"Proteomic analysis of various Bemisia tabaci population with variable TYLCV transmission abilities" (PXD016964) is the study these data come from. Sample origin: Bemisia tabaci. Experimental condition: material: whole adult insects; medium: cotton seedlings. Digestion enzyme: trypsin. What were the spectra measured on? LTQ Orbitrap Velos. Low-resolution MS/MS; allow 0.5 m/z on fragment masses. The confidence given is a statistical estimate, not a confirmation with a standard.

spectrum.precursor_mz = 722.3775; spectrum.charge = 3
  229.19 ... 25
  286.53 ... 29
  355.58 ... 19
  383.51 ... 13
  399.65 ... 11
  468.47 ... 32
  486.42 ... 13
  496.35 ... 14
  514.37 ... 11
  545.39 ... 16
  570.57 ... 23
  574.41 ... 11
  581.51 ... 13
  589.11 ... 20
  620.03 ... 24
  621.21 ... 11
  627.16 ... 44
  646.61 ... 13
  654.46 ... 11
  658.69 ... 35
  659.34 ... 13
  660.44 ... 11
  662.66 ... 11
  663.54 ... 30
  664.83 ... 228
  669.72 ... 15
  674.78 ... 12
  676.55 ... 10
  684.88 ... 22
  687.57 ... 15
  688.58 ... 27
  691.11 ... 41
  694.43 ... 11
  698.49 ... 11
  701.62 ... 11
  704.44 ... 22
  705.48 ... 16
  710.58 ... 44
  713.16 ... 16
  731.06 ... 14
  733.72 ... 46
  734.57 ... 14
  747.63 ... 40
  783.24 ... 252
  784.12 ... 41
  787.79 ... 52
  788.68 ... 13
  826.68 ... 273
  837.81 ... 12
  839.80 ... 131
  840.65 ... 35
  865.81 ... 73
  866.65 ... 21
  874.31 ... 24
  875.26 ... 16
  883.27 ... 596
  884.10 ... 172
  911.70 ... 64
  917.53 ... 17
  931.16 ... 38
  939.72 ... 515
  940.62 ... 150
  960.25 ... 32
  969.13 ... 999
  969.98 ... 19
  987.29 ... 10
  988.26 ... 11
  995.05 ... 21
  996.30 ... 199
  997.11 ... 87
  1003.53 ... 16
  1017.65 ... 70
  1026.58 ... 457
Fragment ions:
y12 2+ 691.11
y13 2+ +L 747.63
y14 2+ +A 783.24
y15 2+ +S 826.68
y16 2+ +L 883.27
y17 2+ +G 911.70
y18 2+ +N[Deamidated] 969.13
y19 2+ +D 1026.58
y19 3+ 684.88
Peptide candidates:
1. IDN[Deamidated]GLSALGFMKDDITNLVK: 0.85
Formula: C95H157N23O32S
Calculated mass: 2164.1086 Da
Precursor mass error: +1.0 ppm
Matched intensity: 50%
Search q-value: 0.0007
Observed mass: 2164.111 Da
Order taken from the database: G9-K20